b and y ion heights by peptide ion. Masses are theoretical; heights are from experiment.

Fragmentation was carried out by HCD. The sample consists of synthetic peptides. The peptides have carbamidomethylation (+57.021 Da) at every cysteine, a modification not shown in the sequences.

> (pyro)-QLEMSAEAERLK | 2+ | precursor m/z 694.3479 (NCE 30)
mz[354.166]=100 (b3)
mz[903.489]=67 (y8)
mz[816.457]=53 (y7)
mz[616.378]=48 (y5)
mz[745.420]=47 (y6)
mz[517.769]=40 (y9^2)
mz[452.248]=28 (y8^2)
mz[225.123]=23 (b2)
mz[485.206]=21 (b4)
mz[572.238]=20 (b5)
mz[416.298]=18 (y3)
mz[582.290]=18 (y10^2)
mz[545.341]=17 (y4)
mz[1034.530]=15 (y9)
mz[147.113]=12 (y1)
mz[260.197]=7 (y2)
mz[1128.499]=7 (b10)
mz[408.732]=6 (y7^2)
mz[1241.583]=6 (b11)
mz[643.276]=3 (b6)
mz[772.318]=3 (b7)
mz[373.214]=2 (y6^2)
mz[564.753]=2 (b10^2)
mz[1163.573]=2 (y10)
mz[843.355]=1 (b8)

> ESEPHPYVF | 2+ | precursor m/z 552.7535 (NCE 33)
mz[166.086]=100 (y1)
mz[525.271]=15 (y4)
mz[840.352]=14 (b7)
mz[265.155]=12 (y2)
mz[939.421]=11 (b8)
mz[759.382]=9 (y6)
mz[580.236]=8 (b5)
mz[217.082]=6 (b2)
mz[975.457]=3 (y8)
mz[888.425]=2 (y7)

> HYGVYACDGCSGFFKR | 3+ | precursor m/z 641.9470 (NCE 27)
mz[812.356]=100 (y14^2)
mz[301.130]=83 (b2)
mz[893.887]=70 (y15^2)
mz[741.404]=68 (y6)
mz[691.320]=63 (b6)
mz[479.732]=60 (y8^2)
mz[620.283]=58 (b5)
mz[654.372]=46 (y5)
mz[734.311]=46 (y12^2)
mz[175.119]=45 (y1)
mz[457.219]=39 (b4)
mz[966.377]=38 (b8)
mz[958.456]=36 (y8)
mz[1073.483]=30 (y9)
mz[901.435]=24 (y7)
mz[652.779]=23 (y11^2)
mz[371.206]=17 (y6^2)
mz[450.282]=17 (y3)
mz[346.164]=16 (b6^2)
mz[1023.399]=16 (b9)
mz[537.245]=13 (y9^2)
mz[1233.514]=13 (y10)
mz[597.351]=12 (y4)
mz[617.261]=12 (y10^2)
mz[426.179]=11 (b7^2)
mz[451.221]=11 (y7^2)
mz[303.214]=10 (y2)
mz[851.350]=9 (b7)
mz[1467.614]=8 (y12)
mz[310.645]=7 (b5^2)

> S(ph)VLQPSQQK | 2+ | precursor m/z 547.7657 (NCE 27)
mz[587.315]=100 (y5)
mz[715.373]=26 (y6)
mz[380.158]=15 (b3)
mz[267.074]=12 (b2)
mz[828.457]=10 (y7)
mz[490.262]=8 (y4)
mz[414.732]=6 (y7^2)
mz[147.113]=3 (y1)
mz[275.171]=3 (y2)
mz[358.190]=3 (y6^2)
mz[508.217]=3 (b4)
mz[403.230]=1 (y3)

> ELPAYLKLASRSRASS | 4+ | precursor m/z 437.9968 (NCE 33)
mz[669.878]=100 (y12^2)
mz[705.397]=89 (y13^2)
mz[502.951]=79 (y14^3)
mz[588.346]=64 (y11^2)
mz[467.757]=58 (y9^2)
mz[531.804]=52 (y10^2)
mz[470.600]=34 (y13^3)
mz[411.215]=29 (y8^2)
mz[446.921]=18 (y12^3)
mz[106.050]=6 (y1)
mz[243.134]=4 (b2)
mz[392.567]=4 (y11^3)
mz[375.696]=3 (y7^2)
mz[312.174]=2 (y9^3)
mz[507.252]=2 (y5)
mz[193.082]=1 (y2)
mz[420.220]=1 (y4)
mz[540.646]=1 (y15^3)
mz[753.923]=1 (y14^2)

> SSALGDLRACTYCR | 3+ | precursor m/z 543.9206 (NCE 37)
mz[550.260]=100 (y8^2)
mz[636.285]=47 (y10^2)
mz[692.827]=35 (y11^2)
mz[728.345]=34 (y12^2)
mz[175.119]=19 (y1)
mz[830.328]=11 (y6)
mz[175.071]=9 (b2)
mz[759.291]=7 (y5)
mz[771.861]=7 (y13^2)
mz[246.108]=4 (b3)
mz[607.774]=4 (y9^2)
mz[599.261]=3 (y4)
mz[359.193]=2 (b4)

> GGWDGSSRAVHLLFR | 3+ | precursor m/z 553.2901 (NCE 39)
mz[621.857]=100 (y11^2)
mz[679.370]=92 (y12^2)
mz[175.119]=35 (y1)
mz[548.355]=23 (y4)
mz[685.414]=19 (y5)
mz[435.271]=18 (y3)
mz[855.520]=14 (y7)
mz[772.410]=9 (y13^2)
mz[593.346]=8 (y10^2)
mz[322.187]=7 (y2)
mz[343.211]=7 (y5^2)
mz[549.830]=5 (y9^2)
mz[784.483]=5 (y6)
mz[115.050]=4 (b2)
mz[301.130]=4 (b3)
mz[428.264]=3 (y7^2)
mz[874.380]=3 (b9)
mz[973.449]=3 (b10)
mz[416.156]=1 (b4)
mz[803.343]=1 (b8)

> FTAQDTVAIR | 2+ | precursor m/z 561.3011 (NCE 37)
mz[873.479]=100 (y8)
mz[559.356]=80 (y5)
mz[674.383]=80 (y6)
mz[802.442]=53 (y7)
mz[175.119]=42 (y1)
mz[359.240]=33 (y3)
mz[249.123]=31 (b2)
mz[974.527]=24 (y9)
mz[458.309]=20 (y4)
mz[288.203]=11 (y2)
mz[320.160]=2 (b3)
mz[401.725]=1 (y7^2)

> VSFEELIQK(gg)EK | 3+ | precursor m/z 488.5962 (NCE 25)
mz[646.352]=100 (y4)
mz[682.856]=49 (y10^2)
mz[518.293]=41 (y3)
mz[705.345]=40 (b6)
mz[639.340]=38 (y9^2)
mz[759.436]=33 (y5)
mz[187.108]=20 (b2)
mz[592.261]=20 (b5)
mz[380.222]=13 (y5^2)
mz[1001.563]=12 (y7)
mz[276.155]=10 (y2)
mz[872.520]=10 (y6)
mz[323.680]=9 (y4^2)
mz[565.806]=8 (y8^2)
mz[1130.605]=6 (y8)
mz[147.113]=5 (y1)
mz[463.219]=5 (b4)
mz[818.429]=5 (b7)
mz[436.764]=3 (y6^2)
mz[659.338]=1 (b10^2)

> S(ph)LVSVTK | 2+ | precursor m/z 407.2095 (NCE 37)
mz[248.160]=100 (y2)
mz[434.261]=72 (y4)
mz[533.329]=57 (y5)
mz[147.113]=36 (y1)
mz[347.229]=20 (y3)
mz[646.413]=5 (y6)
mz[380.158]=2 (b3)
mz[281.090]=1 (b2)

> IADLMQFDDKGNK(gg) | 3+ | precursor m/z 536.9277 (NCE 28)
mz[937.437]=100 (y7)
mz[748.346]=93 (y12^2)
mz[300.155]=87 (b3)
mz[185.128]=78 (b2)
mz[790.369]=58 (y6)
mz[712.827]=52 (y11^2)
mz[598.772]=41 (y9^2)
mz[1065.496]=38 (y8)
mz[261.156]=35 (y1)
mz[655.314]=22 (y10^2)
mz[413.239]=17 (b4)
mz[533.252]=17 (y8^2)
mz[544.280]=17 (b5)
mz[432.220]=15 (y3)
mz[672.339]=14 (b6)
mz[1049.461]=14 (b9)
mz[1196.536]=11 (y9)